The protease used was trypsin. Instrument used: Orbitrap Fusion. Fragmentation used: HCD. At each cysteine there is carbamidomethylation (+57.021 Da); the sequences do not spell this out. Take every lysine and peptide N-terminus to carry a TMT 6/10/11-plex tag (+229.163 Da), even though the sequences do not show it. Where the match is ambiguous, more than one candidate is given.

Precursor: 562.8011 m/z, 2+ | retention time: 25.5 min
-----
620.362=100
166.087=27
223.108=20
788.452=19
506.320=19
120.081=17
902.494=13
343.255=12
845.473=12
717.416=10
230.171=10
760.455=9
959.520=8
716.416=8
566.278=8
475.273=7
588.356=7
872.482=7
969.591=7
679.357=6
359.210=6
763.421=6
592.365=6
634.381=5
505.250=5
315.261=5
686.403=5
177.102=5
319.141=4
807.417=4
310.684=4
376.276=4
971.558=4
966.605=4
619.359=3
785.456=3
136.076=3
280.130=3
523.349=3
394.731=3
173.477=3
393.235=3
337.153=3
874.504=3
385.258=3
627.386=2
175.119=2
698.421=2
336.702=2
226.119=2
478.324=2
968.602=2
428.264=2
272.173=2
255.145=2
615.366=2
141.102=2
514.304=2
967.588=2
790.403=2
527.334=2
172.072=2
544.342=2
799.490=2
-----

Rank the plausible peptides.
* LYNPAGGGF (prob. 99%)

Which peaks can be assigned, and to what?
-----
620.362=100 [b3]
166.087=27 [y1]
223.108=20 [y2]
788.452=19 [b5]
506.320=19 [b2]
120.081=17 [F immonium]
902.494=13 [b7]
343.255=12 [b1]
845.473=12 [b6]
717.416=10 [b4]
230.171=10 [intact tag]
760.455=9 [a5]
959.520=8 [b8]
716.416=8 [none]
566.278=8 [none]
475.273=7 [none]
588.356=7 [none]
872.482=7 [none]
969.591=7 [none]
679.357=6 [none]
359.210=6 [none]
763.421=6 [none]
592.365=6 [a3]
634.381=5 [none]
505.250=5 [none]
315.261=5 [a1]
686.403=5 [none]
177.102=5 [none]
319.141=4 [y4-H2O]
807.417=4 [none]
310.684=4 [none]
376.276=4 [none]
971.558=4 [none]
966.605=4 [none]
619.359=3 [none]
785.456=3 [none]
136.076=3 [Y immonium]
280.130=3 [y3]
523.349=3 [none]
394.731=3 [none]
173.477=3 [none]
393.235=3 [none]
337.153=3 [y4]
874.504=3 [a7]
385.258=3 [none]
627.386=2 [none]
175.119=2 [none]
698.421=2 [none]
336.702=2 [none]
226.119=2 [int(PAG)]
478.324=2 [a2]
968.602=2 [none]
428.264=2 [none]
272.173=2 [none]
255.145=2 [none]
615.366=2 [none]
141.102=2 [none]
514.304=2 [none]
967.588=2 [none]
790.403=2 [none]
527.334=2 [none]
172.072=2 [int(GGG)]
544.342=2 [none]
799.490=2 [none]
-----

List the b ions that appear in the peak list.
b1, b2, b3, b4, b5, b6, b7 and b8.

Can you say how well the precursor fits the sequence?
The calculated m/z comes out at 562.8005, for an error of +1.0 ppm.

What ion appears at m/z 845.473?
At m/z 845.473 the ion is b6, which denotes the first 6 residues (LYNPAG), charge 1+.

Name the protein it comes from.
Pherophorin domain-containing protein (CHLRE_06g258800v5, A0A2K3DMI5), residues 950 to 958; number of other genes with the same peptide: 1.